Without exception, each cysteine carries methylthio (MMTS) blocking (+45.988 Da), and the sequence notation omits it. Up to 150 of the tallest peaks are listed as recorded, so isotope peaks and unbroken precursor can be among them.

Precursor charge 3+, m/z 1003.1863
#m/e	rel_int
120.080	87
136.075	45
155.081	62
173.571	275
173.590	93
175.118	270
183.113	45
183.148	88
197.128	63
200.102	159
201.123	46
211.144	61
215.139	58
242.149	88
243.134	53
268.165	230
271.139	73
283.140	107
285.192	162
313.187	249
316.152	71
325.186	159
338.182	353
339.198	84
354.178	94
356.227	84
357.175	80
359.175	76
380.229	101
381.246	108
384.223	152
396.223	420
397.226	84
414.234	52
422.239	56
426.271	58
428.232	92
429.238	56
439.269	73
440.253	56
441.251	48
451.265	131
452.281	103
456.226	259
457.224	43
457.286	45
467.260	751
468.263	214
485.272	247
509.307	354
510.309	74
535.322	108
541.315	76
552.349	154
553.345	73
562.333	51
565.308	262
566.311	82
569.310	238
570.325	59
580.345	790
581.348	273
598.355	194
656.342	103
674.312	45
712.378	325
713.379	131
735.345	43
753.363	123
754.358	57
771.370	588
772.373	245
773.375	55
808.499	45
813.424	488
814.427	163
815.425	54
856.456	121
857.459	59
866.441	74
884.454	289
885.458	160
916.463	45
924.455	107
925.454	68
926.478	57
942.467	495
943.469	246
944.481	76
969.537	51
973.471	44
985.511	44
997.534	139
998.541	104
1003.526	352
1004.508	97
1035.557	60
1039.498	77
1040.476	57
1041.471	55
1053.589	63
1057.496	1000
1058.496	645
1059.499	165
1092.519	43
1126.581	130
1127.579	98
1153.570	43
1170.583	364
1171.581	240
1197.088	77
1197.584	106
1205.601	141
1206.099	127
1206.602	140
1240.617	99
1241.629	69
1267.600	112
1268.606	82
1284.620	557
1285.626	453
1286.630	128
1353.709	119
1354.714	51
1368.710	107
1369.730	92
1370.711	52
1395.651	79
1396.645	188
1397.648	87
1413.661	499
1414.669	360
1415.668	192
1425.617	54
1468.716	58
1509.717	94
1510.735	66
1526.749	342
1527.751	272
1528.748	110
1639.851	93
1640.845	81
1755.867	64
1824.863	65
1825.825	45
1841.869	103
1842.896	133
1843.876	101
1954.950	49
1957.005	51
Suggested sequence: AGALATIPLGGMISDILENLDETFNLYR, 99%
Formula: C134H215N33O43S
Precursor error: -0.1 ppm
Explained intensity: 66%
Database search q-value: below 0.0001
Protein match: T-cell-specific guanine nucleotide triphosphate-binding protein 1 (Tgtp1, Q62293)
Location: 276-303
Order not fixed by the main ion series: A1-A3, P8-L9, G10-D15
Marked peaks: 1057.496 is y8, 580.345 is b7-H2O, 467.260 is b6-H2O, 1058.496 is y8 isotope, 1284.620 is y10, 1413.661 is y11, 942.467 is y7, 813.424 is y6, 1285.626 is y10 isotope, 1170.583 is y9, 1414.669 is y11 isotope, 338.182 is y2, 1526.749 is y12, 712.378 is y5, 581.348 is b7-H2O isotope, 1527.751 is y12 isotope, 175.118 is y1, 565.308 is y4, 456.226 is int PLGGM, 313.187 is b4, 485.272 is b6, 943.469 is y7 isotope, 1171.581 is y9 isotope, 569.310 is int PLGGMI, 268.165 is int PLG, 468.263 is b6-H2O isotope, 598.355 is b7, 1415.668 is y11 2nd isotope, 1396.645 is y11-NH3, 1059.499 is y8 2nd isotope, 814.427 is y6 isotope, 285.192 is a4, 200.102 is b3, 325.186 is int PLGG, 384.223 is b5, 1205.601 is y21^2+, 1206.602 is y21^2+ 2nd isotope, 713.379 is y5 isotope, 451.265 is y3, 1286.630 is y10 2nd isotope, 1206.099 is y21^2+ isotope, 1267.600 is y10-NH3, 1528.748 is y12 2nd isotope, 381.246 is int IPLG, 1368.710 is b15, 924.455 is y7-H2O, 1197.584 is y21-NH3^2+ isotope, 1509.717 is y12-NH3, 183.148 is int IP-CO, 242.149 is int GAL, 120.080 is F immonium, 1397.648 is y11-NH3 isotope, 356.227 is a5, 566.311 is y4 isotope, 1268.606 is y10-NH3 isotope, 357.175 is int LEN, 1395.651 is y11-H2O, 1197.088 is y21-NH3^2+, 359.175 is int LGGM, 316.152 is int ISD, 925.454 is y7-H2O isotope, 1824.863 is y15-NH3, 197.128 is int TI-H2O, 211.144 is int IP, 1035.557 is b12-H2O, 215.139 is int TI, 1040.476 is y8-NH3, 1041.471 is y8-NH3 isotope, 815.425 is y6 2nd isotope, 243.134 is int LE, 201.123 is int IS, 183.113 is int IS-H2O, 136.075 is Y immonium, 808.499 is b9

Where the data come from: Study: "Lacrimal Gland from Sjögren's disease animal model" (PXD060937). Organism: Mus musculus. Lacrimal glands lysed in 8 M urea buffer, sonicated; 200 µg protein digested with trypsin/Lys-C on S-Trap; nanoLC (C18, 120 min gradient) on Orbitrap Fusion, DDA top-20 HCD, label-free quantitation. The enzyme used for digestion was trypsin. The peptide ions were fragmented by HCD; the mass spectrometer was Orbitrap Fusion ETD.